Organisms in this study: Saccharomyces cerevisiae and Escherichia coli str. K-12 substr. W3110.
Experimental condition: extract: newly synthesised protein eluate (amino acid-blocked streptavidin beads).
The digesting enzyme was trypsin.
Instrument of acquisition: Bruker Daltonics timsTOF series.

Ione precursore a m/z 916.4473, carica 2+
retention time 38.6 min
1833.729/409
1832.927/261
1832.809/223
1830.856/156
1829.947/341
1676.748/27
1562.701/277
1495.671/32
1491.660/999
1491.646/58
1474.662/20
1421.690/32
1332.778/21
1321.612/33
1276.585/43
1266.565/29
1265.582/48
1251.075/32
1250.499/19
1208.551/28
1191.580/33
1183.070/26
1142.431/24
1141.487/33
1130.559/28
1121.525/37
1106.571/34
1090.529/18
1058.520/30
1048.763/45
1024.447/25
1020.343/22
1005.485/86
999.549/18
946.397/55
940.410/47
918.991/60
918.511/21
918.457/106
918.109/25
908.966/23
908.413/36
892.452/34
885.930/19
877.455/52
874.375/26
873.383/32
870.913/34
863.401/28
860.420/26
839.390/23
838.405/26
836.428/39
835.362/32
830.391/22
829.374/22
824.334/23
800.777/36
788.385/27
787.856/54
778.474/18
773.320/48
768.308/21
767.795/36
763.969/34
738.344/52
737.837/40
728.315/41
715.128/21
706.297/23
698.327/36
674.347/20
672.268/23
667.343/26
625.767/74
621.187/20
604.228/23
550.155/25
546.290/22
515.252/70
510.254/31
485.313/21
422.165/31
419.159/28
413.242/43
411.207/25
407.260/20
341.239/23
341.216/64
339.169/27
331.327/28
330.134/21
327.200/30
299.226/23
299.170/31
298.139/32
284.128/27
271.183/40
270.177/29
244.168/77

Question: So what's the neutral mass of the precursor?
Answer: 1830.880 Da; that is (m/z − 1.00728) times 2.

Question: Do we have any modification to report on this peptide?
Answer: Yes. On the peptide: carbamylation on the N-terminus.

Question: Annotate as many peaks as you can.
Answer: 244.17 [y2 +PK], 546.29 [y5 +TSN], 674.35 [y6 +Q], 892.45 [y8 +AF], 1121.53 [y10 +DN], 1208.55 [y11 +S], 1265.58 [y12 +G], 1491.66 [y14 +PE], 1562.70 [y15 +A], 838.41 [y16^2 +I], 270.18 [b2 +(+43.01)-II], 341.22 [b3 +A], 1474.66 [b14], 737.84 [y14-NH3^2], 298.14 [APE internal], 738.34 [y14-NH3^2 iso1]

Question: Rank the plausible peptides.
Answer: (+43.01)-IIAPEGSDNAFQTSNPK
How sure: 0.90